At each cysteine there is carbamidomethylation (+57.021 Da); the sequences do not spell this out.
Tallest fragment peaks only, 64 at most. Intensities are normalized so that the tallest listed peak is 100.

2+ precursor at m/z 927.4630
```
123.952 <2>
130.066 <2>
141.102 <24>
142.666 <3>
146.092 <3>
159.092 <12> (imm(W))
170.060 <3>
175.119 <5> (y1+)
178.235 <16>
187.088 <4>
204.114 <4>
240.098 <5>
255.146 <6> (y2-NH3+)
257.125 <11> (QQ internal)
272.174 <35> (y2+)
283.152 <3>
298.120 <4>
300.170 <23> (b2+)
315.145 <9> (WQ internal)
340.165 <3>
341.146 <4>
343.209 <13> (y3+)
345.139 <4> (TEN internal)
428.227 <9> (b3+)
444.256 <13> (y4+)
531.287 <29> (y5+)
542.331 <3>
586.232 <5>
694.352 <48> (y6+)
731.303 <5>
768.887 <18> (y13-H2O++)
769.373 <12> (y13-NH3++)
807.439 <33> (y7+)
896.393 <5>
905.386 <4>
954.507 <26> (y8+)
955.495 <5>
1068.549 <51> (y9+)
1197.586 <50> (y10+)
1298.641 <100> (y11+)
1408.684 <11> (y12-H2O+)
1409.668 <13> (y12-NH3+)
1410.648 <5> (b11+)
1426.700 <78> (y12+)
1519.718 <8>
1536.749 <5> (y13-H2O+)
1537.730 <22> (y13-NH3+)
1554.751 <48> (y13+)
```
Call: LWQQTENFIYSTAPR [99%]
PTMs: none
Monoisotopic mass: 1852.9108 Da
Precursor error: +0.4 ppm
Intensity explained: 86%
Bond coverage: 13 of 14
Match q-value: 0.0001
Residues the ladder does not order: L1-W2

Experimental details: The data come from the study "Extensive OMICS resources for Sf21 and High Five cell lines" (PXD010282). Organisms in this study: Spodoptera frugiperda and Trichoplusia ni. Protease for the digest: trypsin. Fragments with a clear isotope pattern were recalculated as singly charged ions.